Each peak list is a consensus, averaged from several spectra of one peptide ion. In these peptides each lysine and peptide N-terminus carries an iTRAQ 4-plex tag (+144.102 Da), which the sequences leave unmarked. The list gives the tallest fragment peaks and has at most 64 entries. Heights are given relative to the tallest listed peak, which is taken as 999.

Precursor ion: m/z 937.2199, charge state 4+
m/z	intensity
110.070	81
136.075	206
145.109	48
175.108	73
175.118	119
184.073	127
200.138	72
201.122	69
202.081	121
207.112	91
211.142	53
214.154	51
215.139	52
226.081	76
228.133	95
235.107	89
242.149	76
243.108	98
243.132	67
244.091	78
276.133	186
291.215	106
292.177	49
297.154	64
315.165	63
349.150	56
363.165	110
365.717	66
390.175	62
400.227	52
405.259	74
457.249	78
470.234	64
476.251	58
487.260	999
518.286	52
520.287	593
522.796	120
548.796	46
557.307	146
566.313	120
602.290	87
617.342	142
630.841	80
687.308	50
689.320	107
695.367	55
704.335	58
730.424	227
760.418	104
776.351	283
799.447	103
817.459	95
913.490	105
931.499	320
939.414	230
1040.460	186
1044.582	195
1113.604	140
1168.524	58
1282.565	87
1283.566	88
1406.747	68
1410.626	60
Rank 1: FIDPLSNISFQILSNFQNIQNQTYSSDPTNR
Probability correct: 0.99
Mods: only the fixed ones | Molecular formula: C163[13C]3H253N44[15N]O54 | Intensity explained: 80% | Residues whose order the peaks leave open: S9-Q11, I12-I19, P28-N30
Assignments: 487.260 is y4 | 520.287 is b3 | 931.499 is b7 | 776.351 is y7 | 939.414 is y8 | 730.424 is b5 | 136.075 is immonium Y | 1044.582 is b8 | 276.133 is FQ internal | 1040.460 is y9 | 617.342 is b4 | 1113.604 is b9-H2O | 184.073 is SN-H2O internal | 202.081 is SN internal | 175.118 is y1 | 363.165 is SFQ internal | 689.320 is y6 | 913.490 is b7-H2O | 799.447 is b6-H2O | 243.108 is QN internal | 228.133 is NI internal | 817.459 is b6 | 207.112 is SF-CO internal | 235.107 is SF internal | 1283.566 is y11 M+1 | 1282.565 is y11 | 602.290 is y5 | 242.149 is QI internal | 405.259 is b2 | 200.138 is NI-CO internal | 201.122 is LS internal | 1406.747 is b11 | 470.234 is y4-NH3 | 297.154 is LSN-H2O internal | 315.165 is LSN internal | 390.175 is NFQ internal | 1410.626 is y12 | 1168.524 is y10 | 476.251 is ISFQ internal | 349.150 is SNF internal | 211.142 is PL internal | 214.154 is QI-CO internal | 292.177 is b1 | 145.109 is whole tag

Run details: The sample derives from Plasmodium falciparum. Ions fragmented via HCD.